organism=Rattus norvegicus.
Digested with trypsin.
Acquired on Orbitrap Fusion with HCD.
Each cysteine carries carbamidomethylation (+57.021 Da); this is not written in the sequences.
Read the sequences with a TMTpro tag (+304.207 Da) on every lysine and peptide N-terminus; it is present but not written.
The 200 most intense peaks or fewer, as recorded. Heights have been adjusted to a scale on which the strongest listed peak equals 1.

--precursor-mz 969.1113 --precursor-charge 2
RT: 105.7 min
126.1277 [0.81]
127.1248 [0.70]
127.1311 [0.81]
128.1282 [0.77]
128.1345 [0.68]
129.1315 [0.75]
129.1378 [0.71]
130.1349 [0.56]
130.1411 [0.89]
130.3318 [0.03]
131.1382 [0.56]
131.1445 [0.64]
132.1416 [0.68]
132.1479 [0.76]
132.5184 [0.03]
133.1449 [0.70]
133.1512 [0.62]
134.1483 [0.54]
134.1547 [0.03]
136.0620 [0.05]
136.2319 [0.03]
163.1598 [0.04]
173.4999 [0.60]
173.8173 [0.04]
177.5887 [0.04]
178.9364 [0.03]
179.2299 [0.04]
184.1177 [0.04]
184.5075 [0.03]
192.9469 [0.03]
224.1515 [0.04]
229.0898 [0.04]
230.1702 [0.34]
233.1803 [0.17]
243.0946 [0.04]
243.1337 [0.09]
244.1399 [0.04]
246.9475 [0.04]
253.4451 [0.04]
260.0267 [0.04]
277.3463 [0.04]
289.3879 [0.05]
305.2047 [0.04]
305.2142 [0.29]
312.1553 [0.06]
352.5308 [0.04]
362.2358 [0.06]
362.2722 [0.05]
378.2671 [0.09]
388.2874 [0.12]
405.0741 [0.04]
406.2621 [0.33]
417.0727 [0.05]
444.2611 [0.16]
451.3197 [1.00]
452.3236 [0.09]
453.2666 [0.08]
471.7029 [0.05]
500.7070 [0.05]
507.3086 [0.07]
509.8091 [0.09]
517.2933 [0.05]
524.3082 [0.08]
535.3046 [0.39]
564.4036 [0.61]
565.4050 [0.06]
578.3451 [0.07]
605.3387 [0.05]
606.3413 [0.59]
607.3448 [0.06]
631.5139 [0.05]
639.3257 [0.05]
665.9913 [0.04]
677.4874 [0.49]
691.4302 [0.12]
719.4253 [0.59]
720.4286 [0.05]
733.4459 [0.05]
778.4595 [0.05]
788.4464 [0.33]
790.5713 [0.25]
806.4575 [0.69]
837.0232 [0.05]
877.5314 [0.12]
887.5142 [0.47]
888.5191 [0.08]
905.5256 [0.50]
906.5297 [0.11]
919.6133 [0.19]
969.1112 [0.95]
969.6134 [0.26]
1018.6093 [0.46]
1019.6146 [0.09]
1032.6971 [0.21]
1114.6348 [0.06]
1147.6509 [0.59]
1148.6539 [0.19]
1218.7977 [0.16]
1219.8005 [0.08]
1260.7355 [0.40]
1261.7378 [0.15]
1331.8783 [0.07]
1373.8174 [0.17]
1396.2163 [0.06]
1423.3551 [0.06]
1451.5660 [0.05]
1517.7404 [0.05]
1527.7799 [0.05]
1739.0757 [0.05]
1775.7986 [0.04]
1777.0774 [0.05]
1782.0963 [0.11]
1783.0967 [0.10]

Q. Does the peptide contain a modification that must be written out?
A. No, nothing to report.

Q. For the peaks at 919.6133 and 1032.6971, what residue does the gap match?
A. The spacing comes out at 113.0838. That corresponds to leucine or isoleucine (L/I), residue mass 113.0841.

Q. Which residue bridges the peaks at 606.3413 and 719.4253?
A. The peaks are 113.0840 apart, matching leucine or isoleucine (L/I) with residue mass 113.0841.

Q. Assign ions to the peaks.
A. 451.3197 (y(1) +K), 564.4036 (y(2) +L), 677.4874 (y(3) +L), 790.5713 (y(4) +L), 919.6133 (y(5) +E), 1032.6971 (y(6) +I), 1218.7977 (y(8) +SV), 1331.8783 (y(9) +L), 406.2621 (b(1) +T), 535.3046 (b(2) +E), 606.3413 (b(3) +A), 719.4253 (b(4) +L), 806.4575 (b(5) +S), 905.5256 (b(6) +V), 1018.6093 (b(7) +I), 1147.6509 (b(8) +E), 1260.7355 (b(9) +L), 1373.8174 (b(10) +L), 517.2933 (b(2)-H2O), 788.4464 (b(5)-H2O), 887.5142 (b(6)-H2O), 378.2671 (a(1)), 507.3086 (a(2)), 578.3451 (a(3)), 691.4302 (a(4)), 778.4595 (a(5)), 877.5314 (a(6)), 969.1112 (p^2), 243.1337 (IE internal), 305.2142 (cleaved tag), 126.1277 (tag reporter), 127.1248 (tag reporter), 127.1311 (tag reporter), 128.1282 (tag reporter), 128.1345 (tag reporter), 129.1315 (tag reporter), 129.1378 (tag reporter), 130.1349 (tag reporter), 130.1411 (tag reporter), 131.1382 (tag reporter), 131.1445 (tag reporter), 132.1416 (tag reporter), 132.1479 (tag reporter), 133.1449 (tag reporter), 133.1512 (tag reporter), 134.1483 (tag reporter), 134.1547 (tag reporter), 452.3236 (y(1) isotope), 565.4050 (y(2) isotope), 607.3448 (b(3) isotope), 720.4286 (b(4) isotope), 888.5191 (b(6)-H2O isotope), 906.5297 (b(6) isotope), 969.6134 (p^2 isotope), 1019.6146 (b(7) isotope), 1148.6539 (b(8) isotope), 1219.8005 (y(8) isotope), 1261.7378 (b(9) isotope)

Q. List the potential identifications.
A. TEALSVIELLLK
Confidence in the match: confident, 99%

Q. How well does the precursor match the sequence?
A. Theoretical m/z = 969.1126, thus error = -1.3 ppm.

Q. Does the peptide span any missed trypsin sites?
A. There are none.

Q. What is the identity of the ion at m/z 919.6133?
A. m/z 919.6133 corresponds to y(5), i.e. the last 5 residues (ELLLK), charge 1+.

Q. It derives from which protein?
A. Ecm29 proteasome adaptor and scaffold (Ecpas, A0A8I6A123), residues 1824 to 1835.